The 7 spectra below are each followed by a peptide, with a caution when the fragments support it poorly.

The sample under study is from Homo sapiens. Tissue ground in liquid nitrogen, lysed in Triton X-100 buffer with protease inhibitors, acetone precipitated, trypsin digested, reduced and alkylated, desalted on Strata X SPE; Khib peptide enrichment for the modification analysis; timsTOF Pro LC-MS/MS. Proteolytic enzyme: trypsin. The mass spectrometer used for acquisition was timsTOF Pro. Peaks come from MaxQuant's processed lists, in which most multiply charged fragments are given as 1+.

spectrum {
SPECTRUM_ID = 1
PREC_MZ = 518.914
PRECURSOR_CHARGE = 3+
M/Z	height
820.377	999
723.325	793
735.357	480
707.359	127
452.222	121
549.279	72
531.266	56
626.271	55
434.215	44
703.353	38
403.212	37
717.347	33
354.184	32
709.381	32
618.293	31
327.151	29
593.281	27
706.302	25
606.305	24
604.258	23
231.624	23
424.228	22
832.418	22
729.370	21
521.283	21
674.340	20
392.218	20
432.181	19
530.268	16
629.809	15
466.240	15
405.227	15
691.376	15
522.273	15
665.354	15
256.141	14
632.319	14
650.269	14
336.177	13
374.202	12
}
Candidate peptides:
1) LHGGSPWPPC[Carbamidomethyl]QYR, 0.99
Bonds covered: 6 of 12
Matched peaks: {"466.240": "y3", "626.271": "y4", "723.325": "y5", "820.377": "y6", "452.222": "b5", "549.279": "b6", "735.357": "b7", "832.418": "b8", "706.302": "y5-NH3", "434.215": "b5-H2O", "531.266": "b6-H2O", "717.347": "b7-H2O", "424.228": "a5", "521.283": "a6", "707.359": "a7"}

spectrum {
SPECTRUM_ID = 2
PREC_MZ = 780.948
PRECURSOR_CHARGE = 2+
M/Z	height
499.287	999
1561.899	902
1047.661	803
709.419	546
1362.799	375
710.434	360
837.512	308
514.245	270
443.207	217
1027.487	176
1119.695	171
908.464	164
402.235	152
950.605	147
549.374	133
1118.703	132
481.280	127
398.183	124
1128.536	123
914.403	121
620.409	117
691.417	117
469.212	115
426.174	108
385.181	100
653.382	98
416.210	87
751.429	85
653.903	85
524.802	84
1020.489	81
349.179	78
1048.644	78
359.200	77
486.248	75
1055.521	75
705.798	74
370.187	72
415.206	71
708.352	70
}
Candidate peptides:
1) AQGWAPLKPLPPSAK, 0.99
Bonds covered: 7 of 14
Matched peaks: {"402.235": "y4", "499.287": "y5", "709.419": "y7", "837.512": "y8", "950.605": "y9", "1047.661": "y10", "1118.703": "y11", "443.207": "b4", "514.245": "b5", "481.280": "y5-H2O", "691.417": "y7-H2O", "426.174": "b4-NH3", "415.206": "a4", "486.248": "a5", "549.374": "int(PLKPL)"}

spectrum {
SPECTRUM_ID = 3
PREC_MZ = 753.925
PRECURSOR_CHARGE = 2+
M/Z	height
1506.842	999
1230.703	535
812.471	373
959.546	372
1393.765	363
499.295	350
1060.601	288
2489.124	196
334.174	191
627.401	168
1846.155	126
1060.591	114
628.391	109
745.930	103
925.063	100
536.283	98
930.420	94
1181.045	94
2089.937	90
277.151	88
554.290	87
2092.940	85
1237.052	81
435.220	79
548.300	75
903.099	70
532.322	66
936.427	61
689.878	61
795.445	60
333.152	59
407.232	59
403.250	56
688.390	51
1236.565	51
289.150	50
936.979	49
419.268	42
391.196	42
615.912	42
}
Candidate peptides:
1) IYGLTFGQKPNLR, 0.99
Bonds covered: 8 of 12
Matched peaks: {"499.295": "y4", "627.401": "y5", "812.471": "y7", "959.546": "y8", "1060.591": "y9", "1230.703": "y11", "1393.765": "y12", "277.151": "b2", "334.174": "b3", "548.300": "b5", "795.445": "y7-NH3", "688.390": "y12-H2O++", "1506.842": "precursor", "435.220": "int(YGLT)"}

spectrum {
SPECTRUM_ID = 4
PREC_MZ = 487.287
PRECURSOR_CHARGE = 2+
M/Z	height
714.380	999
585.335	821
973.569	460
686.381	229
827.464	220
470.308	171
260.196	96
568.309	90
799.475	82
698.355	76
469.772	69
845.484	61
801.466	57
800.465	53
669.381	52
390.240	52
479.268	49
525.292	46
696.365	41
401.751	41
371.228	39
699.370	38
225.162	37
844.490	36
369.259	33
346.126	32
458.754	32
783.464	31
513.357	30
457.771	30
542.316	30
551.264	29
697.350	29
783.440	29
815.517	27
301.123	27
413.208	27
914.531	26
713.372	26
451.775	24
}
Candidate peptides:
1) RVLTDELK, 0.80
2) anything else, 0.20
Matched peaks: {"260.196": "y2", "369.259": "b3", "470.308": "b4", "585.335": "b5", "714.380": "b6", "827.464": "b7", "371.228": "y3-H2O", "568.309": "b5-NH3", "696.365": "b6-H2O", "697.350": "b6-NH3", "686.381": "a6", "973.569": "precursor", "346.126": "int(TDE)"}

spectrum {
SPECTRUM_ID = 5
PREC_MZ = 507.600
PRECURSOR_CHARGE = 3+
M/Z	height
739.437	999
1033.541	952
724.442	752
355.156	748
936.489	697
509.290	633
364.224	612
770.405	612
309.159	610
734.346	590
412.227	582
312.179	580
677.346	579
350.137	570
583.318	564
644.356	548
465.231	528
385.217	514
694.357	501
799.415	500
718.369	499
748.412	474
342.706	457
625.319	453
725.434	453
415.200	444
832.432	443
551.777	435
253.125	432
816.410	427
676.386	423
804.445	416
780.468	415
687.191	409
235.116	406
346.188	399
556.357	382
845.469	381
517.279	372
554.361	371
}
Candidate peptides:
1) FGVPSPSTLEPHPR, 0.25
2) DIRLPPPM[Oxidation]PPSER, 0.10
3) anything else, 0.65
The evidence is split between these peptides.
Matched peaks, assuming the first: {"748.412": "y6", "936.489": "y8", "1033.541": "y9", "517.279": "y9++", "625.319": "b12++", "309.159": "y5-H2O++", "832.432": "y7-NH3", "551.777": "y10-H2O++"}

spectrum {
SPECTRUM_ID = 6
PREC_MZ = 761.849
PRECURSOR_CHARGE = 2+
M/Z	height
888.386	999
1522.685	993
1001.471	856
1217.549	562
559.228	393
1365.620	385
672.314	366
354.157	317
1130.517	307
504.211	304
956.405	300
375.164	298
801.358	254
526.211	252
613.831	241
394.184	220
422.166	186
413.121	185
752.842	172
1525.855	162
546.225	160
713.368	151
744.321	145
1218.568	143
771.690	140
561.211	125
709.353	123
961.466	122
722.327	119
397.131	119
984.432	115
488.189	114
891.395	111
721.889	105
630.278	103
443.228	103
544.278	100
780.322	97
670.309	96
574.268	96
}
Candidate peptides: none found

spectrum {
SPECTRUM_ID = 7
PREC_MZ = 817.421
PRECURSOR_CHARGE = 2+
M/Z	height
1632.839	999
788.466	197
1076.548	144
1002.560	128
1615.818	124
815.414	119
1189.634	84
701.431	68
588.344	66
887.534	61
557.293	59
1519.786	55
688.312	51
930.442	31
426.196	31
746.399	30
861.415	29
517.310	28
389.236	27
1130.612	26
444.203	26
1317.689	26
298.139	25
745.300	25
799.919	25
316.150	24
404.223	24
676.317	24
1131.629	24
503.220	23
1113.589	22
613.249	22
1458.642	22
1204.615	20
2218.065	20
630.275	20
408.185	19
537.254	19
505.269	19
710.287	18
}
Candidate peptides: unidentified